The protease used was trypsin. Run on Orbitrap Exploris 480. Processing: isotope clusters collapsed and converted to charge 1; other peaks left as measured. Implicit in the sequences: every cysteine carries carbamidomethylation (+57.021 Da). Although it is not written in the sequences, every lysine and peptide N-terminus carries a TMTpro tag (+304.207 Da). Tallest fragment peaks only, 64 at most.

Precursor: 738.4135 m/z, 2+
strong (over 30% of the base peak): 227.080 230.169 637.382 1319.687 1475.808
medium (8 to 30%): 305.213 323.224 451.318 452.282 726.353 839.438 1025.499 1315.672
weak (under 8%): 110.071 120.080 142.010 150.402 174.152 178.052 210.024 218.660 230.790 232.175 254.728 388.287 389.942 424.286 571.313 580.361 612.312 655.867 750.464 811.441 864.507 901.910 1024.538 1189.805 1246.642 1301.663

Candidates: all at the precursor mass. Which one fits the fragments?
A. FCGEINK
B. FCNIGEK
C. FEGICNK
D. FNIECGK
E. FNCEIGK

FCNIGEK (B).

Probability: 0.99
Peak annotations: 451.318 = y1; 580.361 = y2; 637.382 = y3; 750.464 = y4; 864.507 = y5; 1024.538 = y6; 452.282 = b1; 612.312 = b2; 726.353 = b3; 839.438 = b4; 1025.499 = b6; 424.286 = a1; 811.441 = a4; 1475.808 = prec; 120.080 = F immonium; 305.213 = whole tag